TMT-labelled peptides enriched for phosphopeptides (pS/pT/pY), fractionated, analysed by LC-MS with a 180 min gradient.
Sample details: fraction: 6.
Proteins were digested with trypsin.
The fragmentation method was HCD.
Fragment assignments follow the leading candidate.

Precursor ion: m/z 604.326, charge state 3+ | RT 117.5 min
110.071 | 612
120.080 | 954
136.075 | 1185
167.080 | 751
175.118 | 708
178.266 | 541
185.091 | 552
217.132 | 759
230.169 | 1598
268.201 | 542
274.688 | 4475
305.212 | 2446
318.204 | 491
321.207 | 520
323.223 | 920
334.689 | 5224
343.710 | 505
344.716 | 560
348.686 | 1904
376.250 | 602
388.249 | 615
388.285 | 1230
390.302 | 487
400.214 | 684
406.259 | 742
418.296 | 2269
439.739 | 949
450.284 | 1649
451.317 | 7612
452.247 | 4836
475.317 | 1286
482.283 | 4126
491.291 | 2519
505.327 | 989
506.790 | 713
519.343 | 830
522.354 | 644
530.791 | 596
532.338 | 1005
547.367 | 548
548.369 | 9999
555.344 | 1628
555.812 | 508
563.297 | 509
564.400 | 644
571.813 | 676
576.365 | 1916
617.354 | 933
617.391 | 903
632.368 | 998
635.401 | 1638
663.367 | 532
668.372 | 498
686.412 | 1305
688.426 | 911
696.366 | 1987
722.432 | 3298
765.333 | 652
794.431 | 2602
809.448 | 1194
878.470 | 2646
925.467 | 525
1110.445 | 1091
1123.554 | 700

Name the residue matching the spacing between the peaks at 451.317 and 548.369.
The difference is 97.052, which corresponds to proline (P), residue mass 97.053.

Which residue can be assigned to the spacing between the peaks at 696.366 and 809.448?
The gap amounts to 113.082; the matching residue is leucine or isoleucine (L/I) at residue mass 113.084.

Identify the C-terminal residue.
That is lysine (K).

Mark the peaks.
y2 at 548.369, y1 at 451.317, b1 at 452.247, y2²⁺ at 274.688, y4 at 722.432, b5-H3PO4 at 878.470, whole tag at 305.212, b3 at 696.366, y3 at 635.401, b4 at 809.448, b3-CH4SO at 632.368, imm. F at 120.080, y3-H2O at 617.391, internal SP-H2O at 167.080, internal SP at 185.091, a3 at 668.372, y3²⁺ at 318.204

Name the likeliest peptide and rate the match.
(tmtpro)-M(ox)PFLS(ph)ISSPK(tmtpro), probability 99%

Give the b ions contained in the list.
b1, b3 and b4.

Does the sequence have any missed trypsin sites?
Zero missed sites.